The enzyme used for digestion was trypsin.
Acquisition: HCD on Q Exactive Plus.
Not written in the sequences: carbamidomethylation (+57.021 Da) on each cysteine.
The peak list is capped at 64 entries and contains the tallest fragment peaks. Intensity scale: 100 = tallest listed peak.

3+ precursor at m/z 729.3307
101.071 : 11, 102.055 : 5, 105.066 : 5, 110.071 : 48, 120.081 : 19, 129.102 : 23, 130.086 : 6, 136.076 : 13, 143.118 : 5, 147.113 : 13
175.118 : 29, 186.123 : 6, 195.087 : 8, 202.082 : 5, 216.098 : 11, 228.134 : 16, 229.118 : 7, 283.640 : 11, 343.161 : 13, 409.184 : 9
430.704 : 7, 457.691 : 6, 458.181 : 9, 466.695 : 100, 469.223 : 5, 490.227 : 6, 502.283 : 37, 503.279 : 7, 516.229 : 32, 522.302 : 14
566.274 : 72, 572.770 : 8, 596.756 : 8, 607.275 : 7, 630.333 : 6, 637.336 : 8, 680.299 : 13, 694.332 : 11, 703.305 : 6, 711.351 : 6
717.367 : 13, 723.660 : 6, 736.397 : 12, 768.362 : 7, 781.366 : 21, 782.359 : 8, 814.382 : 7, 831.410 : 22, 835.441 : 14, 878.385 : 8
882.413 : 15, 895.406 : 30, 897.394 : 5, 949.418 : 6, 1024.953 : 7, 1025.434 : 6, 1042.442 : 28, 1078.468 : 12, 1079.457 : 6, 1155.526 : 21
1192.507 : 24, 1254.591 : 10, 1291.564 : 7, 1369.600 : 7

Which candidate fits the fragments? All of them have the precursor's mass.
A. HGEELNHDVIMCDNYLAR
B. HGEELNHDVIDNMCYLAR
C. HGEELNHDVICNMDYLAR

Choice C, HGEELNHDVICNMDYLAR.

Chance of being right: 99%
Fragment annotation: y1 at 175.118; y4 at 522.302; y5 at 637.336; y6 at 768.362; y7 at 882.413; y8 at 1042.442; y9 at 1155.526; y10 at 1254.591; y17^2 at 1024.953; b2 at 195.087; b6 at 680.299; b7^2 at 409.184; b8^2 at 466.695; b9^2 at 516.229; b10^2 at 572.770; b8-H2O^2 at 457.691; b8-NH3^2 at 458.181; precursor-NH3^3 at 723.660; LN internal at 228.134; Imm-E at 102.055; Imm-H at 110.071; Imm-Y at 136.076